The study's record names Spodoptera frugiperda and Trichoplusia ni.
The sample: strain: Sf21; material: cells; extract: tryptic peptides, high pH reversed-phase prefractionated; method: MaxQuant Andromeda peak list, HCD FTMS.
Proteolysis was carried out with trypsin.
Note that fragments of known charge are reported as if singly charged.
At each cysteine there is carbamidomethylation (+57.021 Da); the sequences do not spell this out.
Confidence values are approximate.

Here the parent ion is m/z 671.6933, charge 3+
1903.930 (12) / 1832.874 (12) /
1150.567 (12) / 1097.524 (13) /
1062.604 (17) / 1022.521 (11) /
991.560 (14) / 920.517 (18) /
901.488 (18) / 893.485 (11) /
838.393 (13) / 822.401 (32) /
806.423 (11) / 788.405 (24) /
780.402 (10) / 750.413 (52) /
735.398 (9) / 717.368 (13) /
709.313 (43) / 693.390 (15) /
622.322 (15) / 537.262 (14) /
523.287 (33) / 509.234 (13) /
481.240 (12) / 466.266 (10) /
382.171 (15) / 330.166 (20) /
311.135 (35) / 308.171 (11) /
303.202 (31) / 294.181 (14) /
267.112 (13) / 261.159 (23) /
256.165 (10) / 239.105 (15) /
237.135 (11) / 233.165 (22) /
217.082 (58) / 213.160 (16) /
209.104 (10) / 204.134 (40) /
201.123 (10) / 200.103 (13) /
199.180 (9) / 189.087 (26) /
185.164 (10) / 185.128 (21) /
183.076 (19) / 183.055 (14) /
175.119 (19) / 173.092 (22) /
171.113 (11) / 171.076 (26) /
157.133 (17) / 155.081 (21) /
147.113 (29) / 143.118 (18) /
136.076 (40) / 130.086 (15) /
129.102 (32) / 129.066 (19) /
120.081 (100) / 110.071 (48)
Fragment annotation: [(147.113, "y1 +K"), (204.134, "y2 +G"), (303.202, "y3 +V"), (466.266, "y4 +Y"), (523.287, "y5 +G"), (693.390, "y7 +GL"), (750.413, "y8 +G"), (920.517, "y10 +GL"), (991.560, "y11 +A"), (217.082, "b2 +TD"), (330.166, "b3 +L"), (838.393, "b7"), (1022.521, "b9 +LA"), (1150.567, "b11 +AG"), (129.102, "y1-H2O"), (130.086, "y1-NH3"), (189.087, "a2"), (200.103, "internal AAG"), (256.165, "internal LAA"), (509.234, "internal LEEH"), (110.071, "immonium H"), (136.076, "immonium Y")]
ID: TDLLEEHLAAGLGGLGYVGK (99%)
Mods: none | Elemental formula: C90H145N23O29 | Mass error: +0.1 ppm | Cleavages seen: 13 of 19 | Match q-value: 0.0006 | Observed mass: 2012.058 Da | Residues whose order the peaks leave open: T1-D2, L4-H7, L8-A9, G14-L15